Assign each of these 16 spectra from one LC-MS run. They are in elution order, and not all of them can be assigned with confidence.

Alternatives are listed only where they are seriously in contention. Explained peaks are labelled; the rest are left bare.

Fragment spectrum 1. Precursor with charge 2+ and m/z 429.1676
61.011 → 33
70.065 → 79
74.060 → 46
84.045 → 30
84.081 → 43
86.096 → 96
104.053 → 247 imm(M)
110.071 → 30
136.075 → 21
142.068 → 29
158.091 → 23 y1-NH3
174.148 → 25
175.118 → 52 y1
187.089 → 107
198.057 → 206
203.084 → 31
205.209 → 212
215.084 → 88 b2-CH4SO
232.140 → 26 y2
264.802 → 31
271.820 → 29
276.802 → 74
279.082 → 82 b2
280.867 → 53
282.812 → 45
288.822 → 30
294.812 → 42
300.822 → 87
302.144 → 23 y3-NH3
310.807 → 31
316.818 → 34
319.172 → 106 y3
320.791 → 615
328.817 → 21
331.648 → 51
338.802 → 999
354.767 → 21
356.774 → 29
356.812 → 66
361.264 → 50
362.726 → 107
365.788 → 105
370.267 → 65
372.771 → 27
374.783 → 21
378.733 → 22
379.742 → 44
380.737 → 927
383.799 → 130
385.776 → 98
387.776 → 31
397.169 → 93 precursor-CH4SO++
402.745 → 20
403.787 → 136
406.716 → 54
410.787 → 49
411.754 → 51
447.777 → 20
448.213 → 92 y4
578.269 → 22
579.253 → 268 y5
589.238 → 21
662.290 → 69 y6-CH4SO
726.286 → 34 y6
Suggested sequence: MM(ox)MQ(deam)SGR, medium, 75%; or M(ox)MMQ(deam)SGR, very low, 15%
Positional isomers that this scan does not fully resolve.

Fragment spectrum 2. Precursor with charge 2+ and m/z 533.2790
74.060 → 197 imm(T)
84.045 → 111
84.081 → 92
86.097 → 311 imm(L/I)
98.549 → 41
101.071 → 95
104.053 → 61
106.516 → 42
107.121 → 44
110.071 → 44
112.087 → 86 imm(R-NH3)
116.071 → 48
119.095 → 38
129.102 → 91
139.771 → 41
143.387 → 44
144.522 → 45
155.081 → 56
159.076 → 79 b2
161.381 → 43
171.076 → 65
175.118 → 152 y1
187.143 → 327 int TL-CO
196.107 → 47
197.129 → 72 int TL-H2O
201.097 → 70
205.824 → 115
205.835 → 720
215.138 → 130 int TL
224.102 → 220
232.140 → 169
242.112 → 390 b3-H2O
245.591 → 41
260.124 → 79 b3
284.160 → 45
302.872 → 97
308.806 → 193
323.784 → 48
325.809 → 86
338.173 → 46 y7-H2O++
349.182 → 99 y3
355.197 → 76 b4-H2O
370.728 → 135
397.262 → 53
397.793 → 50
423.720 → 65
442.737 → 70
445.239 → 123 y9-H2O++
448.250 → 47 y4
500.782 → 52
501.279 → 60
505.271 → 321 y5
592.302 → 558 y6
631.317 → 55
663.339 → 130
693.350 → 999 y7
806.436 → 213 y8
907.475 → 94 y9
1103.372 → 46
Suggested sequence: ASTLTSGVSSR, medium, 75%

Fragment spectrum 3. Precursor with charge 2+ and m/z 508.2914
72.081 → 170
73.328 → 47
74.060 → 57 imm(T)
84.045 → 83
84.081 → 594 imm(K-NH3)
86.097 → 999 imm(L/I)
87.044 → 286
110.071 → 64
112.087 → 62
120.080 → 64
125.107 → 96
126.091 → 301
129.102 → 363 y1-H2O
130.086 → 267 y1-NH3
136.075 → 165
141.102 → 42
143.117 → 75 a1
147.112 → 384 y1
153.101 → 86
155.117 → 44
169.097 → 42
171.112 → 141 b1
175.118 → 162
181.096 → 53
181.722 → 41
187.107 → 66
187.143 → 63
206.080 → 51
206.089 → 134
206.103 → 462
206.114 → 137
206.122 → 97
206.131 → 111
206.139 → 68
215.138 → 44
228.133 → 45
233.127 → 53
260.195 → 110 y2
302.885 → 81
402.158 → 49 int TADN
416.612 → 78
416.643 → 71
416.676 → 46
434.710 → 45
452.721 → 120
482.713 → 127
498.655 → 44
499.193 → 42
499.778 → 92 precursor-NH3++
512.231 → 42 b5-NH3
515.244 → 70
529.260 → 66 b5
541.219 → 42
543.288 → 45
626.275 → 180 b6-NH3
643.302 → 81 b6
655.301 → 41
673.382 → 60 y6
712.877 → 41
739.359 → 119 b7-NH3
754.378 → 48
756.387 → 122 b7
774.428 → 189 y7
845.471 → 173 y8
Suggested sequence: (ac)-KATADNLIK, fairly high, 90%
Calculated monoisotopic mass: 1014.5710 Da; Cleavages seen: 7 of 8; Species: Mus musculus

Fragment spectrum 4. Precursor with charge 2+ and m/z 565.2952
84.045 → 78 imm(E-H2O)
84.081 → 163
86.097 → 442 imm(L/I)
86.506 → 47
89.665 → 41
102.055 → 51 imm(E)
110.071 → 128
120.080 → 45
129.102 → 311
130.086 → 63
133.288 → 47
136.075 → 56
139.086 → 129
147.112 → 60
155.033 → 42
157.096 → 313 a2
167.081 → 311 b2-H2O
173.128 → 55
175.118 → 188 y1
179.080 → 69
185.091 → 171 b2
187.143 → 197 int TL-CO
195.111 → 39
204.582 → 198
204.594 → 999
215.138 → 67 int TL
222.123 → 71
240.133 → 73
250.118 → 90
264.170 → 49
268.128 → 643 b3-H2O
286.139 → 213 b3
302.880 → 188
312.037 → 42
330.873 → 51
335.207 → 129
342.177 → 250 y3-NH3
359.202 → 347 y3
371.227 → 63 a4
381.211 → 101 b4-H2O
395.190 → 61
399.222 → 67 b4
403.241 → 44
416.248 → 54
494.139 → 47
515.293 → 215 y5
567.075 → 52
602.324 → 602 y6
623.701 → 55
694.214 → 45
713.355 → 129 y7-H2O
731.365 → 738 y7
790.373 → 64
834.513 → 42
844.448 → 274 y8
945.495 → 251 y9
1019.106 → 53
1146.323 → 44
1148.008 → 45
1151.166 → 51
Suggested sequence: (+26)-ASTLESGVPSR, fairly high, 85%
Calculated monoisotopic mass: 1128.5775 Da; Cleavages seen: 7 of 10

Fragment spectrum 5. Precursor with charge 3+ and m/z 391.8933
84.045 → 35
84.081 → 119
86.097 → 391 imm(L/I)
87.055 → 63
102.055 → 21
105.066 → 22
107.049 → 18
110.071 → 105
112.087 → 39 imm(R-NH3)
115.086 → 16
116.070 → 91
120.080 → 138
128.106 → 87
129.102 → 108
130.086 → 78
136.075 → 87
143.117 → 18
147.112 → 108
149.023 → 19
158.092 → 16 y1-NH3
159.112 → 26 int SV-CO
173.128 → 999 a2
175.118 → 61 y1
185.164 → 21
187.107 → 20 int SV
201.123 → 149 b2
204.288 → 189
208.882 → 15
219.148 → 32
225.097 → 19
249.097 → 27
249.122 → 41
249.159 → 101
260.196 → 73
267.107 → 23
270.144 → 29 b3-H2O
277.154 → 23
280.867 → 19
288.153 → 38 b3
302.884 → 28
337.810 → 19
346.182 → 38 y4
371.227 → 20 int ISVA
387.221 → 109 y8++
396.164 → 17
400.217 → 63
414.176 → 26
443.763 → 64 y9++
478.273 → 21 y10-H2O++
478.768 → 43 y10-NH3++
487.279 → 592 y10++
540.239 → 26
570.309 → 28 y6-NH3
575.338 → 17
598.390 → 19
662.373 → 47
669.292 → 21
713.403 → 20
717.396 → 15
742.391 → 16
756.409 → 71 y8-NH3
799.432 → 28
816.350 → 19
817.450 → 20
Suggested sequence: SISISVAR(me)GGGR, low, 40%

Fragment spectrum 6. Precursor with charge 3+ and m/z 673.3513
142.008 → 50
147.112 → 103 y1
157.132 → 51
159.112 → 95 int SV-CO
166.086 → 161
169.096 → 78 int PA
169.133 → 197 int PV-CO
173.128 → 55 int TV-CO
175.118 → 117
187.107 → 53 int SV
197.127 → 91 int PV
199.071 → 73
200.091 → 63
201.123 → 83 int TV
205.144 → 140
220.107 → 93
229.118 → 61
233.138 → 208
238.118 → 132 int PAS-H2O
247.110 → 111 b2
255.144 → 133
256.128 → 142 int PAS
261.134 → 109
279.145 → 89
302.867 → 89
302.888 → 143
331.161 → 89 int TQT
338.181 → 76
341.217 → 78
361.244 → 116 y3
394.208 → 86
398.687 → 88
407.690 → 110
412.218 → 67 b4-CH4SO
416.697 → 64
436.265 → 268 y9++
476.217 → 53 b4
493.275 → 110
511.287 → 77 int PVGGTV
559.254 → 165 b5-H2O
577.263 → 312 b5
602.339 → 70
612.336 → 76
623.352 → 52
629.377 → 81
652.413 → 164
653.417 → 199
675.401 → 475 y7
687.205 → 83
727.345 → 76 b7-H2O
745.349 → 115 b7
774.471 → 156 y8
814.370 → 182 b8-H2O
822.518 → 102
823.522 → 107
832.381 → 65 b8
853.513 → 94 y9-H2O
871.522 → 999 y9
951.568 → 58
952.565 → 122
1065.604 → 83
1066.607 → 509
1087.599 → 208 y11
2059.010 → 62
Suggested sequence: VM(ox)TQTPASVSEPVGGTVTIK, high, 99%
Calculated monoisotopic mass: 2017.0402 Da; Cleavages seen: 11 of 19

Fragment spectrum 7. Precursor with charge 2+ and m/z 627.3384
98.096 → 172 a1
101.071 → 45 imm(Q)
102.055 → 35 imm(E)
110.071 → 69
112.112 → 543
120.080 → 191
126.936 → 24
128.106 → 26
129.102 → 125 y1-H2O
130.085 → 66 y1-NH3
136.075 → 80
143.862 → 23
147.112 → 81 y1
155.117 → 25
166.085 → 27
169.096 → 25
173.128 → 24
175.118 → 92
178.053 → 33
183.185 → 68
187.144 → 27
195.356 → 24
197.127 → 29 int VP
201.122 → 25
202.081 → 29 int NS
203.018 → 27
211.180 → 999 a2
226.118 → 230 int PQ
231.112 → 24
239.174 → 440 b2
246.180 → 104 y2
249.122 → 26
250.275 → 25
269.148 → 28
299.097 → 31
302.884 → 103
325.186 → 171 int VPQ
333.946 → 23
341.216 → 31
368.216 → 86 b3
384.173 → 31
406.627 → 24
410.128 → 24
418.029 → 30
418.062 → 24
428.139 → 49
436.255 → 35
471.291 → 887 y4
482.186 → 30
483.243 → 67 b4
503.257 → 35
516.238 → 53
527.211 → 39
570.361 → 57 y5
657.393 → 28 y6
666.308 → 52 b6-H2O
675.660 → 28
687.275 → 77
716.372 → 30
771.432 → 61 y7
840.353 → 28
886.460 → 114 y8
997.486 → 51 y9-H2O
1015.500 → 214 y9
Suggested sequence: (+26)-VLEDNSVPQVK, fairly high, 85%
Calculated monoisotopic mass: 1252.6663 Da; Cleavages seen: 8 of 10; Species: Mus musculus

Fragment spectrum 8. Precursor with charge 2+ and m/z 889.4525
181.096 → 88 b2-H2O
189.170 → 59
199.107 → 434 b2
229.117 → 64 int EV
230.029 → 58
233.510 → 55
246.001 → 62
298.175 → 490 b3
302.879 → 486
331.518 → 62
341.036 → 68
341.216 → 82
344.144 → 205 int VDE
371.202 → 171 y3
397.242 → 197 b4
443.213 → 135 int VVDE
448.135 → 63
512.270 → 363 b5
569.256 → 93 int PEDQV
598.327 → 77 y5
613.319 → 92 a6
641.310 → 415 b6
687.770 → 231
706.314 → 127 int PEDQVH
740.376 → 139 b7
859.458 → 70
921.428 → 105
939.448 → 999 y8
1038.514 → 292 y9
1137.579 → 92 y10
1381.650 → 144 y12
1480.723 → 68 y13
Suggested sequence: (ac)-VGVVDEVVPEDQVHSK, fairly high, 90%
Calculated monoisotopic mass: 1776.8894 Da; Cleavages seen: 9 of 15; Species: Mus musculus

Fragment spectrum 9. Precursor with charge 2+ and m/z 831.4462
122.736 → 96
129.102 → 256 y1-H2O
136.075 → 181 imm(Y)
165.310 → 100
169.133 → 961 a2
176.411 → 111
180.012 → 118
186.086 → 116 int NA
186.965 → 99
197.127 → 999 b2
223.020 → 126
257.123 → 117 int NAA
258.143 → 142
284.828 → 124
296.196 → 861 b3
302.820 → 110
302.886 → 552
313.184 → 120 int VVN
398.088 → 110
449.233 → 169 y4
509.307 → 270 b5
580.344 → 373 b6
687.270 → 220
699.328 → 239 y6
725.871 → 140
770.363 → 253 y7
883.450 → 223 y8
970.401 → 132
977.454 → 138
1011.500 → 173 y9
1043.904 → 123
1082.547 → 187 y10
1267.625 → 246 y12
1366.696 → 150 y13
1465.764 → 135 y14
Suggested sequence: (+26)-AVVVNAAQLASYSQSK, fairly high, 85%
Calculated monoisotopic mass: 1660.8784 Da; Cleavages seen: 10 of 15; Species: Mus musculus

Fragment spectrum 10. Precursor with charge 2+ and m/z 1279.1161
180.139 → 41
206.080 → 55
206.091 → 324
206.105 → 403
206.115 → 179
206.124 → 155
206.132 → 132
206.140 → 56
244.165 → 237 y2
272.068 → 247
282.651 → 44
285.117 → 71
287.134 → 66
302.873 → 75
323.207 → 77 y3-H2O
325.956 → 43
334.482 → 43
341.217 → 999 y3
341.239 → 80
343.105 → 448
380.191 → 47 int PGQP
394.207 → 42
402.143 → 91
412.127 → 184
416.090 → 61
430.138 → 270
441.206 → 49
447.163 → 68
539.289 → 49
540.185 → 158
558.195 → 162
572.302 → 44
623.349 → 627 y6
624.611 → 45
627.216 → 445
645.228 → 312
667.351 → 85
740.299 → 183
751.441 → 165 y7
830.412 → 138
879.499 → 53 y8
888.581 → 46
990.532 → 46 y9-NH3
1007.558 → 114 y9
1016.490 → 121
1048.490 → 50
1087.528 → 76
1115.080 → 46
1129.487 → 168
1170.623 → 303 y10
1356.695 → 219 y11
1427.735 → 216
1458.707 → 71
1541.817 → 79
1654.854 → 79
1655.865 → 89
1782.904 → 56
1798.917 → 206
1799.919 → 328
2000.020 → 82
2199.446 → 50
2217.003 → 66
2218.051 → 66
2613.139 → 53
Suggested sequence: SVSTSGYSYMHWYQQKPGQPPK at M+1, fairly high, 90%
Calculated monoisotopic mass: 2555.1903 Da; Cleavages seen: 8 of 21

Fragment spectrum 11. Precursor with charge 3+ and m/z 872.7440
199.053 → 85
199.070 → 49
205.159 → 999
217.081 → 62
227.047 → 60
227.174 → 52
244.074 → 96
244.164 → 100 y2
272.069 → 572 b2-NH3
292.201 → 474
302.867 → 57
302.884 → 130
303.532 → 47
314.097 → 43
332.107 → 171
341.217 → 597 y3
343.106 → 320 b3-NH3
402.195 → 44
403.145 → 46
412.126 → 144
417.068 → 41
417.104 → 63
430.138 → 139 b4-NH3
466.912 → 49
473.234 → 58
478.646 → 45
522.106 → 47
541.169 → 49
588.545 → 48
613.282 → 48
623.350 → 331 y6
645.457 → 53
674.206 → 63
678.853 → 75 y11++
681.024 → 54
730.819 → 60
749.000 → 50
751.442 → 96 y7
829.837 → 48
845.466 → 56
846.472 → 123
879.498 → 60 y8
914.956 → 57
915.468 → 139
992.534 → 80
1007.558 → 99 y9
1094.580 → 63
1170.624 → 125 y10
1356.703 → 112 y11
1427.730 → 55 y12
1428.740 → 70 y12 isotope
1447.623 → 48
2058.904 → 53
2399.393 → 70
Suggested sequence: C(cam)QASESIGNELAWYQQKPGQPPK, fairly high, 90%
Calculated monoisotopic mass: 2615.2438 Da; Cleavages seen: 9 of 22

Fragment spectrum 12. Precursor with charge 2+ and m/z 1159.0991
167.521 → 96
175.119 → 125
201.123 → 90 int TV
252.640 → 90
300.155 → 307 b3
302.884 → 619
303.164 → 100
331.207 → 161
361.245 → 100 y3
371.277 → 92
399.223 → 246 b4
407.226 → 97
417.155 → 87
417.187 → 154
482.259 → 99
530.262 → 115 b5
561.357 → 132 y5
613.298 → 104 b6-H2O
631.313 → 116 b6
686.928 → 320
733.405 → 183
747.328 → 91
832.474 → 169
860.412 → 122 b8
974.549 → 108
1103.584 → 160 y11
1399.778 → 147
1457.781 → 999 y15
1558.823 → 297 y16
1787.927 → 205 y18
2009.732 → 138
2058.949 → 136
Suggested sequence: ADIVMTQTPASVSEP(ox)VGGTVTIK, very low, 35%

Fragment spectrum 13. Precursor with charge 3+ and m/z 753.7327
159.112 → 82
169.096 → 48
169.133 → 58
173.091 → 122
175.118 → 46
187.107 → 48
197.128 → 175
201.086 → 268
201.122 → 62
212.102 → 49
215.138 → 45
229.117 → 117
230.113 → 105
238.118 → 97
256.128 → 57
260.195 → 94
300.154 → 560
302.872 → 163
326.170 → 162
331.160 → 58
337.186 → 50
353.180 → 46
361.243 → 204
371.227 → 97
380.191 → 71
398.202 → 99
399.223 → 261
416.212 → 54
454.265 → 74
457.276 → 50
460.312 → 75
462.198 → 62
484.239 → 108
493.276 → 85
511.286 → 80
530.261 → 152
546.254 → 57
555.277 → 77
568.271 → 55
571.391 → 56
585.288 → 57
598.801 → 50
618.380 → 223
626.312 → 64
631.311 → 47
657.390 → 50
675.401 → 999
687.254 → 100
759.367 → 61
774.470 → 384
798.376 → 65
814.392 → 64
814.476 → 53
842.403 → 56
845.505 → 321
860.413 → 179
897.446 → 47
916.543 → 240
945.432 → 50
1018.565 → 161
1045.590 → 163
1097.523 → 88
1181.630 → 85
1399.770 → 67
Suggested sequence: unassigned

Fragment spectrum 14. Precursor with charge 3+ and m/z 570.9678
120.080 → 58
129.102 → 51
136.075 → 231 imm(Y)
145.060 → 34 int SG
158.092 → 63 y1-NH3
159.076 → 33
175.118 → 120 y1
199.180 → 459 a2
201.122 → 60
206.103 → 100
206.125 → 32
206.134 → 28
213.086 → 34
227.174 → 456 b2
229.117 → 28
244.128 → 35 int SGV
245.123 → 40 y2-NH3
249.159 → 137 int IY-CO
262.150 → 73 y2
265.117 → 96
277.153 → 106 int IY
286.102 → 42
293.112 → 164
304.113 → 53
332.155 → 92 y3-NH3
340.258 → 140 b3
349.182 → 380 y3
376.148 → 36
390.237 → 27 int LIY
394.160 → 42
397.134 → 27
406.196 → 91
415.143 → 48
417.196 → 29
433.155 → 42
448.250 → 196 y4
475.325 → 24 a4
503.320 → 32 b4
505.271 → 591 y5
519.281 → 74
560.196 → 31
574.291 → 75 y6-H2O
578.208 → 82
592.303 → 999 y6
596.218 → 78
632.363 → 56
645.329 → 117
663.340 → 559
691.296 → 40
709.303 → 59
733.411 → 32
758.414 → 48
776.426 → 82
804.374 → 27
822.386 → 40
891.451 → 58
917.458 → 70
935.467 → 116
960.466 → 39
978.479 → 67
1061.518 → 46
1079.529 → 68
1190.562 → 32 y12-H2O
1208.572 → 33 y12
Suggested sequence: LLIYSTSNLNSGVSSR, medium, 75%

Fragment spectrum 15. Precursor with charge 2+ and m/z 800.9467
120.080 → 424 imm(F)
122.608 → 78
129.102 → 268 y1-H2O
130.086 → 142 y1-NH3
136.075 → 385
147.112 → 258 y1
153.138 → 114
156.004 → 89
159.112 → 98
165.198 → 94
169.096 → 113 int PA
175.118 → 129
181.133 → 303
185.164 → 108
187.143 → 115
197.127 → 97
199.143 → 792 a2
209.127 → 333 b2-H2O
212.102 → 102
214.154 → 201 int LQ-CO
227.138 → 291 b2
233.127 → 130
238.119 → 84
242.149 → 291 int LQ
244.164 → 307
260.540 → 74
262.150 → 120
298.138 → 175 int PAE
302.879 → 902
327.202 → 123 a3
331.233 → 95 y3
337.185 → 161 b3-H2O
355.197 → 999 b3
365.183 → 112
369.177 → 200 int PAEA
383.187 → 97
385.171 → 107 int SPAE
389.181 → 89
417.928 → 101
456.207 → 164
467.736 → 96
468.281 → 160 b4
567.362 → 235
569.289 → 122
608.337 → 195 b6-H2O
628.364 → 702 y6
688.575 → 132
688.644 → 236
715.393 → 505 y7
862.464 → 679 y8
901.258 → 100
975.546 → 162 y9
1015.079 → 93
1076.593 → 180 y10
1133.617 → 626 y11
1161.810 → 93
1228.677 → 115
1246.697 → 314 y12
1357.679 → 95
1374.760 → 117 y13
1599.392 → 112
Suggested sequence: (ac)-ALQLGTLFSPAEALK, medium, 70%

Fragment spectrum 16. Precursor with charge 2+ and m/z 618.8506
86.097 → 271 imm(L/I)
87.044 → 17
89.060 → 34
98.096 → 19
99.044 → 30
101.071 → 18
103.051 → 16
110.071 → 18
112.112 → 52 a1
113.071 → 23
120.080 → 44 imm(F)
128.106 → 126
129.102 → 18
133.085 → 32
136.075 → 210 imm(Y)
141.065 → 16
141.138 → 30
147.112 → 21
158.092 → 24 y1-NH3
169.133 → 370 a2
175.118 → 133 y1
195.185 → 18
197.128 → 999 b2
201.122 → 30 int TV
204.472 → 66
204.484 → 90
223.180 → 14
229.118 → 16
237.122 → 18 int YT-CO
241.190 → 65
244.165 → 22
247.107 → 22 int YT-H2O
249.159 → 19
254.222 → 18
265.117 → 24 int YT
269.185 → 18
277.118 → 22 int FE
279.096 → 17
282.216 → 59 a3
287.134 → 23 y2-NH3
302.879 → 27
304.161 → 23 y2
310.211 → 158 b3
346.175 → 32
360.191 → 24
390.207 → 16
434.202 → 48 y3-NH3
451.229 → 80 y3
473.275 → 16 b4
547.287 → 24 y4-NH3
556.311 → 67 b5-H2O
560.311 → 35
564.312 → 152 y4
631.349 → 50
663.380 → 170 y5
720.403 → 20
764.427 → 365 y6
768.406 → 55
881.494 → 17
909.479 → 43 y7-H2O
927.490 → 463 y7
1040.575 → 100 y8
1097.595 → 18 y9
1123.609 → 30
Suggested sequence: (+26)-LGIYTVLFER, fairly high, 85%
Calculated monoisotopic mass: 1235.6914 Da; Cleavages seen: 9 of 9; Species: Mus musculus

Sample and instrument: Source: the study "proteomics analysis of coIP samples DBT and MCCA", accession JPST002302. The sample is from Mus musculus. Recorded for this sample: treatment: anti-DBT antibody pull-down. Proteins were subjected to digestion with trypsin. Instrument used: Q Exactive. Fragmentation used: HCD.